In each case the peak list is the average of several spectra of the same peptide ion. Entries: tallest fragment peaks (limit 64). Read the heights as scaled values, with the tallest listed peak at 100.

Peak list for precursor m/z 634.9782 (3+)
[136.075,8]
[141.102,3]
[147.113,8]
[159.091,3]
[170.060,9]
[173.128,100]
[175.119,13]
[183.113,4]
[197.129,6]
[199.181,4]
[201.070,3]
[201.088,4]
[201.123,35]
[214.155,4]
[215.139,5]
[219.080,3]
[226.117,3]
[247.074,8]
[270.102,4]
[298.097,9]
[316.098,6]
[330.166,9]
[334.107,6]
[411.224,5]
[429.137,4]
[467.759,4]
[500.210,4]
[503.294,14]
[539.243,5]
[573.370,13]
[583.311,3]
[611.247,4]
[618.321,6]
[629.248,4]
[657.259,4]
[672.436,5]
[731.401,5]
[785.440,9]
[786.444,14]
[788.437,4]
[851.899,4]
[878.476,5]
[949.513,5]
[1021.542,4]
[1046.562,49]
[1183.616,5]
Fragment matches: 173.128 [a(2)], 1046.562 [y(9)], 201.123 [b(2)], 503.294 [y(4)], 175.119 [y(1)], 330.166 [b(3)], 298.097 [int. C[+57.0215]H], 197.129 [int. TI-H2O], 618.321 [y(5)], 878.476 [y(7)], 215.139 [int. TI], 411.224 [b(4)-H2O], 949.513 [y(8)], 731.401 [y(6)], 1183.616 [y(10)], 183.113 [b(2)-H2O], 270.102 [int. C[+57.0215]H-CO], 429.137 [int. MC[+57.0215]H], 851.899 [y(14)^2], 583.311 [y(10)-H2O^2]
Peptide candidates: {"SLEVMC[+57.0215]HPAFIDNTIR": "99%"}
Mods: carbamidomethylation on C6
Chemical formula: C82H131N23O25S2
Theoretical neutral mass: 1901.9128 Da
Order not shown by the fragments: S1-L2, V4-C6, N13-I15

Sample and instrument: The sample material stems from Escherichia coli. Peptides were fragmented with HCD.